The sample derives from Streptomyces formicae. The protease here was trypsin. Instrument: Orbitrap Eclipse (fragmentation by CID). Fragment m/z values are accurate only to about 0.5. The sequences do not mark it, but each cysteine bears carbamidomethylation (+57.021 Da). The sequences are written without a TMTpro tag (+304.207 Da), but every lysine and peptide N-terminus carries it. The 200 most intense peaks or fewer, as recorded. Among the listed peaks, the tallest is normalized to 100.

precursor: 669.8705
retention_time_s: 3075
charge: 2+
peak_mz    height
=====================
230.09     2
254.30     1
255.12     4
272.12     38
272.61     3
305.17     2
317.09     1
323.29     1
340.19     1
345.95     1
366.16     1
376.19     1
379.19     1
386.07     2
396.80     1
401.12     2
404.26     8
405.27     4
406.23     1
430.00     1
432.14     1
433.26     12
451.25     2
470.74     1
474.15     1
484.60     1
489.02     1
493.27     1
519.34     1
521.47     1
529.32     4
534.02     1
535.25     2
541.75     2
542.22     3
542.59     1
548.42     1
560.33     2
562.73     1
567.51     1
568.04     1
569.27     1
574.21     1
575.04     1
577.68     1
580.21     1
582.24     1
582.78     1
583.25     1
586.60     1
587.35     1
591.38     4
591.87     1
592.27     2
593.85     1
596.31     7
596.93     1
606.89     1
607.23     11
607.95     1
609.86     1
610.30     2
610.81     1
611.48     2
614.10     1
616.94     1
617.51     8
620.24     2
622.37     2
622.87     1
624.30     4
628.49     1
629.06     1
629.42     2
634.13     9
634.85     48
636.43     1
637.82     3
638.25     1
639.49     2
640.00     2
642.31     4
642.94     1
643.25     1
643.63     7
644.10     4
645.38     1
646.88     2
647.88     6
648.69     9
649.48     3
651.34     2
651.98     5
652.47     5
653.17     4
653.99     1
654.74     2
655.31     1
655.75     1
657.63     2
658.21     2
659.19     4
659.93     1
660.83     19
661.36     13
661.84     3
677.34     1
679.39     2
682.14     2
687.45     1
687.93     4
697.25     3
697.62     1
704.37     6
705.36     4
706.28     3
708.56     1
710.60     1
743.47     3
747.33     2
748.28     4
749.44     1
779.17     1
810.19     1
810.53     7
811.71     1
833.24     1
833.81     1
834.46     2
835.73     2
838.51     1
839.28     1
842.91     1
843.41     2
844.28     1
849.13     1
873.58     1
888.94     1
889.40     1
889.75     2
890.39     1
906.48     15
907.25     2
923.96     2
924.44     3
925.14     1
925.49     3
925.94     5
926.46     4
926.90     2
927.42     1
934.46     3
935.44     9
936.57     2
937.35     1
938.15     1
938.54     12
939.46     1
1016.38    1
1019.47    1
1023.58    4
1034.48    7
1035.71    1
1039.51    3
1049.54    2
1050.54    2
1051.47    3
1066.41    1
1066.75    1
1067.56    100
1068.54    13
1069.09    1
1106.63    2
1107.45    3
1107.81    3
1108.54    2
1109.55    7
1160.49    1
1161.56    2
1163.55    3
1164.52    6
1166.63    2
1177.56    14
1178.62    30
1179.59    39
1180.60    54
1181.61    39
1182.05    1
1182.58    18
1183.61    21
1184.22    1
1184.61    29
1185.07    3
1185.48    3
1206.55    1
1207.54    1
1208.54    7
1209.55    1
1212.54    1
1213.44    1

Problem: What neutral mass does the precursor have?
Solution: Multiplying (m/z − 1.00728) by 2 gives a neutral mass of 1337.726 Da.

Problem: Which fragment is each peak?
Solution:
y2 +PR	272.12
y3 +E	401.12
y4 +Q	529.32
y5 +L	642.31
y6 +T	743.47
y7 +Y	906.48
b1 +Q	433.26
b2 +Y	596.31
b4 +TL	810.53
b5 +Q	938.54
b6 +E	1067.56
b7 +P	1164.52
y2-NH3	255.12
y5-H2O	624.30
a6	1039.51
precursor-H2O++	660.83
b4 iso1	811.71
b5 iso1	939.46
b6 iso1	1068.54

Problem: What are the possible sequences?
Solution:
#1 QYTLQEPR, secure

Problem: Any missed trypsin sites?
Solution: Zero.

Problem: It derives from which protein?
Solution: Lipoprotein (KY5_6138, A0A291QI16), residues 169 to 176.

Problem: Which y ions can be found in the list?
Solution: y2, y3, y4, y5, y6 and y7.